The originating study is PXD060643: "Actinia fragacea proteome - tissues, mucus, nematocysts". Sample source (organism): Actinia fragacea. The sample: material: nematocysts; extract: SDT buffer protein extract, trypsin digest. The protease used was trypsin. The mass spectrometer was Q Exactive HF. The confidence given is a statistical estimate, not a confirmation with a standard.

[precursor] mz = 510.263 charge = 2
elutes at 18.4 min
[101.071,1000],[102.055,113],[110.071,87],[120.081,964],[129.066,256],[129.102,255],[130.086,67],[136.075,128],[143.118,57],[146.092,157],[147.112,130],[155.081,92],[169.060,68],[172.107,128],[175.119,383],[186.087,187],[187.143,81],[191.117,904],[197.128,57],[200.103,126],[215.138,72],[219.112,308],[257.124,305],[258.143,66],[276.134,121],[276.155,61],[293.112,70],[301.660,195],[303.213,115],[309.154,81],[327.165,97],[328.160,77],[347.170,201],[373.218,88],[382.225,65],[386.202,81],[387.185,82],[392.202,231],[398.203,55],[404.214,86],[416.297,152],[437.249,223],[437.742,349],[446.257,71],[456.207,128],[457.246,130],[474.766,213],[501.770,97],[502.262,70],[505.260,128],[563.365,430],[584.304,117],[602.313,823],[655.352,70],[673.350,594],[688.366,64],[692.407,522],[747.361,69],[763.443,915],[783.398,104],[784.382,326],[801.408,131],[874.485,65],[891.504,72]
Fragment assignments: {"Imm-Q": 101.071, "Imm-F": 120.081, "a2": 191.117, "y5": 602.313, "y6": 673.350, "y7-17": 784.382, "b2": 219.112, "y1-18": 129.102, "y7-18^2": 392.202, "b3": 347.170, "y5^2": 301.660, "y7": 801.408, "y1": 147.112, "internal PTQE": 456.207, "y4": 505.260, "internal QA-28": 172.107, "internal QA": 200.103, "internal FQ": 276.134, "y5-18": 584.304, "Imm-E": 102.055, "y7-18": 783.398, "internal PTQ": 327.165, "y3": 404.214, "y3-17": 387.185, "internal PTQ-18": 309.154, "y3-18": 386.202, "y1-17": 130.086, "y2-18": 258.143, "y2": 276.155, "internal QAPT": 398.203}
Ranked matches:
* AFQAPTQEK 99%
Modifications: none
Elemental formula: C45H70N12O15
Intensity explained: 57%
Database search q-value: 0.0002
Order not fixed by the main ion series: A1-F2